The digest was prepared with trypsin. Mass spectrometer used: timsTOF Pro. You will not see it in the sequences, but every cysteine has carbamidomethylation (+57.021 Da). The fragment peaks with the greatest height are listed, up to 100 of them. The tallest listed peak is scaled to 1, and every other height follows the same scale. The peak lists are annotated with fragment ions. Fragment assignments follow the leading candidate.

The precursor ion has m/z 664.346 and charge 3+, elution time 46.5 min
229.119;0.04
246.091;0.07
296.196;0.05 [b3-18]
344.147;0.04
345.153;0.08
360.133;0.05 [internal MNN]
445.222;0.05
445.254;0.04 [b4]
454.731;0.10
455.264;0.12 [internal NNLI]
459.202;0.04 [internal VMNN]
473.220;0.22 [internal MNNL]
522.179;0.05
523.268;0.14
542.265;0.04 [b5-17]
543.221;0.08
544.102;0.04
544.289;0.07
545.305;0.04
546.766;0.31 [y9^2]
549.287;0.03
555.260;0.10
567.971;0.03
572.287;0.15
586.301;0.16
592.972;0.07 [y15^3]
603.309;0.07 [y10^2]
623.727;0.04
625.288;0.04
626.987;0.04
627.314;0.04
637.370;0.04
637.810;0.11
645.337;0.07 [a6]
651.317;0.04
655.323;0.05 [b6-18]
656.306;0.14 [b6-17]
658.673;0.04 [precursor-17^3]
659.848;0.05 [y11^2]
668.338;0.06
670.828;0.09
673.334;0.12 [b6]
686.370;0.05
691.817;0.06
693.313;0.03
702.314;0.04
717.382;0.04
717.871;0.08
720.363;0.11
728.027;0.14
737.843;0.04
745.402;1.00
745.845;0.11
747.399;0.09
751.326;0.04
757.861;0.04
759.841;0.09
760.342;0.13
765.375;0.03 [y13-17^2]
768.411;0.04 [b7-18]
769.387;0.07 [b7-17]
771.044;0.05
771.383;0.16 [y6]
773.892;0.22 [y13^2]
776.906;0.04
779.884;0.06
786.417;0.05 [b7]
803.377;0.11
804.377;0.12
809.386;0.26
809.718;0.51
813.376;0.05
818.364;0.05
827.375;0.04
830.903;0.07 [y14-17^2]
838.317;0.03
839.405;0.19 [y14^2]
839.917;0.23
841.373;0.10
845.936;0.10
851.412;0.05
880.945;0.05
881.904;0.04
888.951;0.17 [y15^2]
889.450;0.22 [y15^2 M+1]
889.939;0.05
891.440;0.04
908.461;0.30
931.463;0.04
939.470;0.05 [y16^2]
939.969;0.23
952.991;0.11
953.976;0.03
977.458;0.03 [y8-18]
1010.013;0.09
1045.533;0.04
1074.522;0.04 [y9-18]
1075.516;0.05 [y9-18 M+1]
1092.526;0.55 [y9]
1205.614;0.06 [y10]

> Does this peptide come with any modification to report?
No modifications to list.

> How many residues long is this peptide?
The peptide has 17 residues.

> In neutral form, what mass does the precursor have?
1990.016 Da [(m/z − 1.00728) × 3].

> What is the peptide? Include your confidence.
ITVMNNLIPSHVQMHEK, near certain